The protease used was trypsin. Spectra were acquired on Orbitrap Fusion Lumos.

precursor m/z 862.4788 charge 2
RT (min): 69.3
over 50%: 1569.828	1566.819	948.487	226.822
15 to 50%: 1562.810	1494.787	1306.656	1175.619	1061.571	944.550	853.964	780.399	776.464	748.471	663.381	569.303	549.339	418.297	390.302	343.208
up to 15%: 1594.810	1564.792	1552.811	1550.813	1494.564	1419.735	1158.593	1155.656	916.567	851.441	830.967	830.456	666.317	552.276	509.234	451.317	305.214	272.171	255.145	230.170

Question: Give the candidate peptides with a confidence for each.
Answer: [TMTpro]-LMNLPAPNPEAPR
Probability correct: 0.99

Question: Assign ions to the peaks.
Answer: y(9) (948.49) | b(4) (776.46) | y(12) (1306.66) | b(3) (663.38) | b(1) (418.30) | y(7) (780.40) | b(6) (944.55) | y(11) (1175.62) | a(4) (748.47) | y(3) (343.21) | b(2) (549.34) | a(1) (390.30) | y(10) (1061.57) | y(5) (569.30) | prec-NH3(2+) (853.96) | tag ion (305.21) | y(2) (272.17) | y(2)-NH3 (255.15) | b(8) (1155.66) | y(5)-NH3 (552.28) | y(6)-NH3 (666.32) | internal PNPEA (509.23) | y(11)-NH3 (1158.59) | y(8) (851.44)

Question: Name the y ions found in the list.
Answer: y2, y3, y5, y7, y8, y9, y10, y11 and y12.

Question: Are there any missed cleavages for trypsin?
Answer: No.